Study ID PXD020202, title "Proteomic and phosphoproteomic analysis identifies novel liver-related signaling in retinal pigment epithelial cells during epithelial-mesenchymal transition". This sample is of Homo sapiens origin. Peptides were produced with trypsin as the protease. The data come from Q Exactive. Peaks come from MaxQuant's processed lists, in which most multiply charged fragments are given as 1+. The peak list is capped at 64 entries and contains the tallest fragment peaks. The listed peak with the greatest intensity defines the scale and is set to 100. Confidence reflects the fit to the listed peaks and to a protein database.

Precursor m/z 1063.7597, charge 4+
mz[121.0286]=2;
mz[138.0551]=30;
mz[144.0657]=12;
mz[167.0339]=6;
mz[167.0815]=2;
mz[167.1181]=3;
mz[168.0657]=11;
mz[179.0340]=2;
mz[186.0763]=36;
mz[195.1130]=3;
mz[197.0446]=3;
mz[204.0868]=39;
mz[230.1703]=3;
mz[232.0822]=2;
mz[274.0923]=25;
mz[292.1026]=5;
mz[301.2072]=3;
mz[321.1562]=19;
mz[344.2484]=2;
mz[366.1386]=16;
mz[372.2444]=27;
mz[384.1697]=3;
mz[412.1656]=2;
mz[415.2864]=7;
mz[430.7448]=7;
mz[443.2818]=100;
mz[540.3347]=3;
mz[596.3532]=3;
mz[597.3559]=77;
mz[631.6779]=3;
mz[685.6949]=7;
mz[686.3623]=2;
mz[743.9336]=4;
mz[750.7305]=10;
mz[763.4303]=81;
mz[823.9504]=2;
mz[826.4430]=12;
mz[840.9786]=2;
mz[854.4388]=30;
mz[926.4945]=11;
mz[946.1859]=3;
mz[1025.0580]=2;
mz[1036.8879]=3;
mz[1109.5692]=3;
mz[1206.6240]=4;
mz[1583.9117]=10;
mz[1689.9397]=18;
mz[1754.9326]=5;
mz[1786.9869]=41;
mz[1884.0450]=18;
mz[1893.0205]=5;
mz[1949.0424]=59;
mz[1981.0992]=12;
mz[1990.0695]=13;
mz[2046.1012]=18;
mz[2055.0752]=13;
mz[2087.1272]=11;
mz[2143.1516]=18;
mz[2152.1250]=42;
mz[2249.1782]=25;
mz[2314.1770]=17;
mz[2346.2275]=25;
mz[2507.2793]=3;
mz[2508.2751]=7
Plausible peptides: not identified